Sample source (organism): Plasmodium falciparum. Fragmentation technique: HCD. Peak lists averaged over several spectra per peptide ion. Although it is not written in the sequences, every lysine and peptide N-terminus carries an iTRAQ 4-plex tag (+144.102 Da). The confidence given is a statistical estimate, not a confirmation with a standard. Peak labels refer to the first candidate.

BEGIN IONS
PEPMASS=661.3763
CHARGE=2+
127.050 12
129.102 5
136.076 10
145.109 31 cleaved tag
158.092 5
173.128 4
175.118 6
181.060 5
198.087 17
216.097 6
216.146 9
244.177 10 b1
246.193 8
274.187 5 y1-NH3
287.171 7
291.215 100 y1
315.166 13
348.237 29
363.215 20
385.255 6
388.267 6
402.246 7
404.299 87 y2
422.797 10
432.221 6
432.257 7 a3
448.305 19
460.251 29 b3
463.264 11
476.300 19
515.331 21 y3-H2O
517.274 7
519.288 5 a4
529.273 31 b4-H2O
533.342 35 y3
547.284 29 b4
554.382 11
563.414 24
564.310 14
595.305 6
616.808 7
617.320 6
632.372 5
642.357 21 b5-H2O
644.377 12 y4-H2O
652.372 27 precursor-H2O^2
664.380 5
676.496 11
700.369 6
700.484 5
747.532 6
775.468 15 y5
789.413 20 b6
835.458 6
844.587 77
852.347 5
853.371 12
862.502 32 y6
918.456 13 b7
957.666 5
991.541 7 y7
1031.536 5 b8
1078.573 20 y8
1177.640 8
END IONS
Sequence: VSESIEELK
Estimated probability: 0.99
Calculated monoisotopic mass: 1320.7380 Da
Bonds covered: 7 of 8